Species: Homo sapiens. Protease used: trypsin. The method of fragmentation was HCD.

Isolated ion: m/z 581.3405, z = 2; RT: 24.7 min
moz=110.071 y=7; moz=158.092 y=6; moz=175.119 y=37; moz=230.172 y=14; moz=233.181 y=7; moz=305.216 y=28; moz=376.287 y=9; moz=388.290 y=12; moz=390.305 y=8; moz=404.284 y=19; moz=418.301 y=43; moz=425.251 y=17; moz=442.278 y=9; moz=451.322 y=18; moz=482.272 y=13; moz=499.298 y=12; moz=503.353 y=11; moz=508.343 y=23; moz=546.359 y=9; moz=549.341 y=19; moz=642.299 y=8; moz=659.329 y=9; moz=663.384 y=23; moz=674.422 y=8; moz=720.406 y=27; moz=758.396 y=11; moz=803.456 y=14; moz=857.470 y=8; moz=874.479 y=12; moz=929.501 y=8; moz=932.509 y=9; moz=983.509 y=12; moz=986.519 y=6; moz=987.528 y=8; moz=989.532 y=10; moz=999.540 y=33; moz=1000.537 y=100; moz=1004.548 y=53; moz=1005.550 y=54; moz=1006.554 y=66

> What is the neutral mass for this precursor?
The expression (m/z − 1.00728) × 2 evaluates to 1160.666 Da.

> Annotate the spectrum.
158.092,y1-NH3
175.119,y1
305.216,cleaved tag
376.287,a1
404.284,b1
425.251,y4-NH3
442.278,y4
482.272,y5-NH3
499.298,y5
503.353,b2
642.299,y6-NH3
659.329,y6
663.384,b3
720.406,b4
758.396,y7
874.479,b6

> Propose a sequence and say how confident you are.
[+304.2071]-VVC[+57.0215]GPGLR
Estimated confidence: 0.99

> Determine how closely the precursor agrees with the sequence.
That is an error of +0.3 ppm, since the calculated m/z is 581.3403.